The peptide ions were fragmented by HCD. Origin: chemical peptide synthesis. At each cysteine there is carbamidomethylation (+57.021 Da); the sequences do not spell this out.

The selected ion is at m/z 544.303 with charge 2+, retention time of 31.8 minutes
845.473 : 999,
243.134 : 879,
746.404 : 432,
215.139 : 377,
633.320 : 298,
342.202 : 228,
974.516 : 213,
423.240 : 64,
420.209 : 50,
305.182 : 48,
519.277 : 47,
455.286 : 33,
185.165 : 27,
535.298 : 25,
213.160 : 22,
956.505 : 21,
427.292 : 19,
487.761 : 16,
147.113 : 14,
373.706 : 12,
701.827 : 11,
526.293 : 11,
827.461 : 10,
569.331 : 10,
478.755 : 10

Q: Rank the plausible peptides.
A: IEVINVDGTK
Certainty: 99%

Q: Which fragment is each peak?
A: y1 (147.11) | y3 (305.18) | y4 (420.21) | y5 (519.28) | y6 (633.32) | y7 (746.40) | y7 2+ (373.71) | y8 (845.47) | y8 2+ (423.24) | y9 (974.52) | y9 2+ (487.76) | b2 (243.13) | b3 (342.20) | b4 (455.29) | b5 (569.33) | y8-H2O (827.46) | y9-H2O (956.51) | y9-H2O 2+ (478.76) | a2 (215.14) | a4 (427.29) | prec-H2O 2+ (535.30) | VI-CO internal (185.17) | VI internal (213.16)

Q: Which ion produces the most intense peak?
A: The ion y8 accounts for m/z 845.473: the last 8 residues (VINVDGTK), charge 1+.